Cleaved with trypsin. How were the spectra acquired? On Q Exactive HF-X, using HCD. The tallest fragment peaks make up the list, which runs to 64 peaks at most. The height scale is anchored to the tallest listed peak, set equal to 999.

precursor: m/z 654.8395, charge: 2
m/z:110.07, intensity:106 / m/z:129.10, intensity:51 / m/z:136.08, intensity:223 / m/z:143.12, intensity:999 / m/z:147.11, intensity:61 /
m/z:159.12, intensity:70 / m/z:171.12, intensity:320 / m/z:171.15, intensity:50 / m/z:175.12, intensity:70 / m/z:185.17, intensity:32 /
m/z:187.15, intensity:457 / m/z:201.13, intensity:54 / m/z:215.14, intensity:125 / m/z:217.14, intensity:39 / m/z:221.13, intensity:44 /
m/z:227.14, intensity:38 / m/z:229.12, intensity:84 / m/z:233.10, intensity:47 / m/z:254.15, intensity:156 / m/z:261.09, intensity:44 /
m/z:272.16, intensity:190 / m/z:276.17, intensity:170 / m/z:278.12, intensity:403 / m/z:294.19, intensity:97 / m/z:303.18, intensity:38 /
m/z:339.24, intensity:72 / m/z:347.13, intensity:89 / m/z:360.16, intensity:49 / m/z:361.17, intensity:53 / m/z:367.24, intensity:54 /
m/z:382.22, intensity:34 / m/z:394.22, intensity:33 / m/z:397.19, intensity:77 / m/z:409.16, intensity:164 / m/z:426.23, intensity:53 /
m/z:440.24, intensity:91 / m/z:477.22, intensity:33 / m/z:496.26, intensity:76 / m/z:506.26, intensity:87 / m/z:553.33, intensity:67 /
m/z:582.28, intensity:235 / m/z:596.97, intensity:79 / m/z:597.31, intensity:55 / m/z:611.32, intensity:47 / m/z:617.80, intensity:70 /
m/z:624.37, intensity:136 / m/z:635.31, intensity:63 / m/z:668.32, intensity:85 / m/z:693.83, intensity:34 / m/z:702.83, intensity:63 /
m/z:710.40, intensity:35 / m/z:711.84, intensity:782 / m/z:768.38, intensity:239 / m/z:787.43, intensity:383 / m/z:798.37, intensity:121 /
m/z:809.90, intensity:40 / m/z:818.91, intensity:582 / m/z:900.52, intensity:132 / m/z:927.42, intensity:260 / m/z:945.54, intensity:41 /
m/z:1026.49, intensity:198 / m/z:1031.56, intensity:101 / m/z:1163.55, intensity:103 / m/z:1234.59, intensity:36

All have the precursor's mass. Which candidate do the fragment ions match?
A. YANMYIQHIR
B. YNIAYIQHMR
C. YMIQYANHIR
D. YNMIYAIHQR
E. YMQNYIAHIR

The peptide is YNMIYAIHQR (D).

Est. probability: 99%
Fragment matches: 110.07 = imm. H, 136.08 = imm. Y, 175.12 = y1, 261.09 = b2-NH3, 278.12 = b2, 303.18 = y2, 394.22 = y6(2+), 409.16 = b3, 440.24 = y3, 553.33 = y4, 624.37 = y5, 787.43 = y6, 900.52 = y7, 1031.56 = y8